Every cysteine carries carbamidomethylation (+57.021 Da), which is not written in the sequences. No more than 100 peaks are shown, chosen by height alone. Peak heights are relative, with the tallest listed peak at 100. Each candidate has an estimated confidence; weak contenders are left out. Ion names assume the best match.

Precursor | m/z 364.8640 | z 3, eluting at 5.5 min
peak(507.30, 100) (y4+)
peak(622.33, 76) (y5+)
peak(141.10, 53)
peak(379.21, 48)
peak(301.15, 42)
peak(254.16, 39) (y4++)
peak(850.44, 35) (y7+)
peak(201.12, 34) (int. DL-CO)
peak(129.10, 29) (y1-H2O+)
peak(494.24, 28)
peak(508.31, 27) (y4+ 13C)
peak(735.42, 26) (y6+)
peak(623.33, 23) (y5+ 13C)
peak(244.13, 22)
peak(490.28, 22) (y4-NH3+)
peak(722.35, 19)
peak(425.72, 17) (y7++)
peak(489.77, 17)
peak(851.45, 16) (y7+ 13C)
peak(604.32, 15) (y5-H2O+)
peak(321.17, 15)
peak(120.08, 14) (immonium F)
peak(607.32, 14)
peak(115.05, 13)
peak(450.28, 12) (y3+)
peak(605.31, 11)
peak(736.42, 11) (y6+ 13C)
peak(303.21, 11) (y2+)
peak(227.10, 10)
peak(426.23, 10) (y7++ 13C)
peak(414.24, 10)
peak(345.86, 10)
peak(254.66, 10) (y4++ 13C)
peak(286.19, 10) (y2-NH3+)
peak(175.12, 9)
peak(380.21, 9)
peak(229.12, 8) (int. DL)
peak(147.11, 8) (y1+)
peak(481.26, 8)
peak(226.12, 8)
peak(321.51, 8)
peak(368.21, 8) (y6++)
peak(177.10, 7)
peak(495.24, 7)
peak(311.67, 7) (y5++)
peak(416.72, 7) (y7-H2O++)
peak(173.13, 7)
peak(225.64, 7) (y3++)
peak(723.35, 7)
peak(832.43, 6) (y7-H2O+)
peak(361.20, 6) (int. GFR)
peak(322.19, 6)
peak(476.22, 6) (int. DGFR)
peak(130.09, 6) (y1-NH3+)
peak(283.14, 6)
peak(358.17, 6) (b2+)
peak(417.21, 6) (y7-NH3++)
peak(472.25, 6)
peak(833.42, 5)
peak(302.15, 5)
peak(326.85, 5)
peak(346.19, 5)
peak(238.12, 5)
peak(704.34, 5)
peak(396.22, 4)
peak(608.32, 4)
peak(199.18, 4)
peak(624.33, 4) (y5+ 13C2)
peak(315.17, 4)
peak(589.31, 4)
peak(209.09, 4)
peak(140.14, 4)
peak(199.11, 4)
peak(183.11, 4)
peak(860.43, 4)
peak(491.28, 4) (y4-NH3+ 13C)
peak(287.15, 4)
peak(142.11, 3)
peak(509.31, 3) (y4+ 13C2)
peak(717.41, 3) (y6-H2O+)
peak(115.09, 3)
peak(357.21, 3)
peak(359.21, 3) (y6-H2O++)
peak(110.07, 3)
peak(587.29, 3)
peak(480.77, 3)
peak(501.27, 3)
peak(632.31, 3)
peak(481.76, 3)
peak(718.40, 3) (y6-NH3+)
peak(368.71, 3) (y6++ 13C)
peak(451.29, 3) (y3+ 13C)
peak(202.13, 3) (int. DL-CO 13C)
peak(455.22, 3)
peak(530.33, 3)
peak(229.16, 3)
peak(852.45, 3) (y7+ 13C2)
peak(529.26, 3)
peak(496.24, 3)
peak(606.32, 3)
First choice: K[GG]DLDGFRK, probability 99%
Molecular formula: C47H77N15O15
Calculated monoisotopic mass: 1091.5724 Da
Matched intensity: 56%
Protein's organism: Mus musculus
Neutral mass: 1091.570 Da
Stretches of unproven order: none

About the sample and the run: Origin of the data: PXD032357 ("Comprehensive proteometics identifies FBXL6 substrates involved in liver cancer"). This one is from Mus musculus. The study asks how FBXL6 overexpression in hepatocytes drives hepatocellular carcinoma by profiling ubiquitinated proteins. Liver tissues were compared: normal liver, tumour-adjacent tissue and HCC tumours from Fbxl6 LSL;Alb-Cre and Alb-Cre mice, with two replicates per tissue group. Sample details: material: liver tissue; health: hepatocellular carcinoma. Proteins were cut into peptides with trypsin. The peptide ions were fragmented by HCD; the mass spectrometer was Orbitrap Fusion.